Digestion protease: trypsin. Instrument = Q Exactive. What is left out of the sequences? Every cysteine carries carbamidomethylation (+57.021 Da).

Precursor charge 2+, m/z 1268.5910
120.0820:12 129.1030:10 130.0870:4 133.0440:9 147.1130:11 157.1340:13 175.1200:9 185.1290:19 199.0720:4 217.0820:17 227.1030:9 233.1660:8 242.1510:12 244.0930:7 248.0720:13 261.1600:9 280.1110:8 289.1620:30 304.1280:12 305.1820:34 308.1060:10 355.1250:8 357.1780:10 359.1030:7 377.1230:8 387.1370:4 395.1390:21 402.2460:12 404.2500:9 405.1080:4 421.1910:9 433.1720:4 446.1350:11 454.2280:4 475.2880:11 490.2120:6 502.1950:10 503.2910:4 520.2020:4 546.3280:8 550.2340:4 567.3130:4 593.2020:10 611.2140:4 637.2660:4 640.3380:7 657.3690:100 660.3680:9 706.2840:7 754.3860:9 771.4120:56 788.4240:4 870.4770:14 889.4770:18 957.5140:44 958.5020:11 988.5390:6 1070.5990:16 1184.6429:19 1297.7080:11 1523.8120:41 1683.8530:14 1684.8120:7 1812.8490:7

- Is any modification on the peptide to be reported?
  No, none to report.

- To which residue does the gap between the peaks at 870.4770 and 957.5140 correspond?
  The gap equals 87.0370 and corresponds to serine (S), which has a residue mass of 87.0320.

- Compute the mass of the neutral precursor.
  The calculation (m/z − 1.00728) × 2 returns 2535.167 Da.

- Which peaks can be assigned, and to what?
  m/z 175.1200: y1
m/z 289.1620: y3
m/z 402.2460: y4
m/z 503.2910: y5
m/z 657.3690: y7
m/z 771.4120: y8
m/z 870.4770: y9
m/z 957.5140: y10
m/z 1070.5990: y11
m/z 1184.6429: y12
m/z 1523.8120: y15
m/z 1683.8530: y16
m/z 217.0820: b2
m/z 611.2140: b5
m/z 640.3380: y7-NH3
m/z 754.3860: y8-NH3
m/z 199.0720: b2-H2O
m/z 446.1350: b4-H2O
m/z 593.2020: b5-H2O
m/z 706.2840: b6-H2O
m/z 227.1030: internal-PE
m/z 233.1660: internal-FL-CO
m/z 248.0720: internal-SC
m/z 261.1600: internal-FL
m/z 280.1110: internal-CF-CO
m/z 308.1060: internal-CF
m/z 357.1780: internal-ELN
m/z 387.1370: internal-ECP
m/z 395.1390: internal-SCF
m/z 421.1910: internal-CFL
m/z 454.2280: internal-PELN
m/z 550.2340: internal-CFLE
m/z 567.3130: internal-PELNL
m/z 120.0820: imm F
m/z 133.0440: imm C(cam)

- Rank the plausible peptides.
  SESCFLECPELNLSVNPGTLGGR
Estimated probability: 99%
Also possible: none close